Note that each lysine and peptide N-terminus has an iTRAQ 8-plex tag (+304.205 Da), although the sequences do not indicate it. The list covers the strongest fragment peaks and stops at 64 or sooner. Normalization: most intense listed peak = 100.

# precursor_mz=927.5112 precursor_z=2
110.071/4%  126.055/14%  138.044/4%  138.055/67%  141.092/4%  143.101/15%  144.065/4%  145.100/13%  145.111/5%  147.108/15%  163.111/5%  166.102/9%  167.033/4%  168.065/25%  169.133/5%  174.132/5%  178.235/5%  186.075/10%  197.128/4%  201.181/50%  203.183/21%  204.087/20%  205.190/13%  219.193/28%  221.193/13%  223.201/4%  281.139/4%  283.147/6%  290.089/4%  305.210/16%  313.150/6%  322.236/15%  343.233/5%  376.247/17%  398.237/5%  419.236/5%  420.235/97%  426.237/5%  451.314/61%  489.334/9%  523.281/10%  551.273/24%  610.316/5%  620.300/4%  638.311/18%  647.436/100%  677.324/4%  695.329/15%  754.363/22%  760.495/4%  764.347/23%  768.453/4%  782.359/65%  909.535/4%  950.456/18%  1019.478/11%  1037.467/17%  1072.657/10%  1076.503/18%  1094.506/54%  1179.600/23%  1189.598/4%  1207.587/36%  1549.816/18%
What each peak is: y1 451.314 | y3 647.436 | y8 1072.657 | b1 420.235 | b2 551.273 | b3 638.311 | b4 695.329 | b5 782.359 | b7 950.456 | b8 1037.467 | b9 1094.506 | b10 1207.587 | b3-H2O 620.300 | b4-H2O 677.324 | b5-H2O 764.347 | b8-H2O 1019.478 | b9-H2O 1076.503 | a2 523.281 | a3 610.316 | a5 754.363 | PV-CO internal 169.133 | PV internal 197.128 | GSPA internal 313.150 | cleaved tag 305.210
Best match: DMSGSPASGIPVK (confidence 0.99)
Calculated monoisotopic mass: 1853.0178 Da | Mass error: -5.4 ppm | Share of listed intensity explained: 57% | Bond coverage: 10 of 12 | Protein: Complement component 4A (C4A, A0AAA9S3H4) | Residues: 392-404 | Residues the ladder does not order: P6-A7, P11-V12

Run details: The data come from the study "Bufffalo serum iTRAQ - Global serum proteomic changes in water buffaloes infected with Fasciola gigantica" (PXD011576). The material is from Bos taurus. The study examines how infection with the liver fluke Fasciola gigantica changes the serum proteome of water buffaloes, in search of diagnostic biomarkers. Infected and mock-infected buffaloes were sampled at 3, 42 and 70 days post-infection, and pooled serum samples were compared by iTRAQ 8-plex labelling. Selected proteins were then validated by PRM. Recorded for this sample: material: serum; extract: abundant protein depletion (ProteoMiner), tryptic peptides. The peptides come from proteins digested with trypsin. Measured on LTQ Orbitrap (HCD).